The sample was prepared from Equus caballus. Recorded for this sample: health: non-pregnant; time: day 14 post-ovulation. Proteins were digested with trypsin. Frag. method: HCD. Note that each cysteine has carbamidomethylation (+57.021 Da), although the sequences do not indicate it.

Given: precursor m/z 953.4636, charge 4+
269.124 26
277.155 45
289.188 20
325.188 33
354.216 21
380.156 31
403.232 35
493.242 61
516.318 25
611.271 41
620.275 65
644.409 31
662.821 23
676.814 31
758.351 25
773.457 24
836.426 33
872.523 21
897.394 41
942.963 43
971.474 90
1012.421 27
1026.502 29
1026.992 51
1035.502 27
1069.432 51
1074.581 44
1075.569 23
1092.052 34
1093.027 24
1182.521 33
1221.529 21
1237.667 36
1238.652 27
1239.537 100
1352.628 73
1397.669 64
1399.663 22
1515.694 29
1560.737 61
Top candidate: SLGPHSCSAN(deam)GLGLYLIQGPNLYCYSDVEKLNAAK, highly likely
Modifications: deamidation on N10
Error: -3.7 ppm
Bond coverage: 20 of 34
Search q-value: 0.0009
Protein: Hemopexin (HPX, F6X1I8)
Residues: 412-446
Residues the ladder does not order: S1-A9, P20-L22, C24-Y25, S26-D27, A33-K35
Explained peaks: 269.124 (internal GPN) | 277.155 (internal LY) | 289.188 (y3) | 325.188 (internal PNL) | 403.232 (y4) | 516.318 (y5) | 611.271 (b13-H2O++) | 620.275 (b13++) | 644.409 (y6) | 676.814 (b14++) | 758.351 (b15++) | 773.457 (y7) | 872.523 (y8) | 897.394 (b9) | 942.963 (y16++) | 971.474 (y17++) | 1012.421 (b10) | 1026.502 (y18-H2O++) | 1026.992 (y18-NH3++) | 1035.502 (y18++) | 1069.432 (b11) | 1074.581 (y10) | 1092.052 (y19++) | 1182.521 (b12) | 1221.529 (b13-H2O) | 1239.537 (b13) | 1352.628 (b14) | 1397.669 (y12) | 1515.694 (b15) | 1560.737 (y13)